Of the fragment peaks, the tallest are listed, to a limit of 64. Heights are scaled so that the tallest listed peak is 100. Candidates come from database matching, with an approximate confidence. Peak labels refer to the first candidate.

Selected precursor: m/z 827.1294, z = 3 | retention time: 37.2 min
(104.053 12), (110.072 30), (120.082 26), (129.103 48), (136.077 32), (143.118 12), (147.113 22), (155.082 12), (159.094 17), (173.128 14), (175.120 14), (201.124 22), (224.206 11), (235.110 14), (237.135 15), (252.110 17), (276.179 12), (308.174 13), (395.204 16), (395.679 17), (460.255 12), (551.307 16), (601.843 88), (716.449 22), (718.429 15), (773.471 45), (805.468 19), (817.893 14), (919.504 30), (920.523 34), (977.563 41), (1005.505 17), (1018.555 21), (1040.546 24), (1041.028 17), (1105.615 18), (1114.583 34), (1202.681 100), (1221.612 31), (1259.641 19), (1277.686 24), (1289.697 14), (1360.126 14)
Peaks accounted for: 175.120 y1+; 716.449 y6+; 773.471 y7+; 920.523 y8+; 977.563 y9+; 1105.615 y11+; 1202.681 y12+; 601.843 y12++; 1289.697 y13+; 237.135 b2+; 395.204 b4+; 718.429 b7+; 805.468 b8+; 919.504 b10+; 460.255 b10++; 1018.555 b11+; 1277.686 b14+; 551.307 b12-H2O++; 155.082 int(PG); 173.128 int(LS-CO); 201.124 int(LS); 110.072 Imm-H; 120.082 Imm-F
Proposed sequence: VHGTPLLSGGVTASPGAGFGPVFVVR [0.99]
PTMs: none | Calculated mass: 2478.3383 Da | Error: +11.3 ppm | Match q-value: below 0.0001 | Source protein: Phosphoenolpyruvate synthase (C3Y92_01910, A0A4P6HTA3) | Position in protein: 457-482 | Measured neutral mass: 2478.366 Da

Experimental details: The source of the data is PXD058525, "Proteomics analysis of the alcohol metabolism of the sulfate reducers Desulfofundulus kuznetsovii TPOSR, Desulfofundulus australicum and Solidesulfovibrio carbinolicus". Recorded for this sample: material: cells; genotype: wild type; treatment: electron donor: methanol; dose: 20 mM; medium: sulfate basal medium with cobalt and vitamin B12; time: mid-exponential phase. The proteins were cleaved with trypsin. Instrument: Orbitrap Exploris 480; fragmentation: HCD.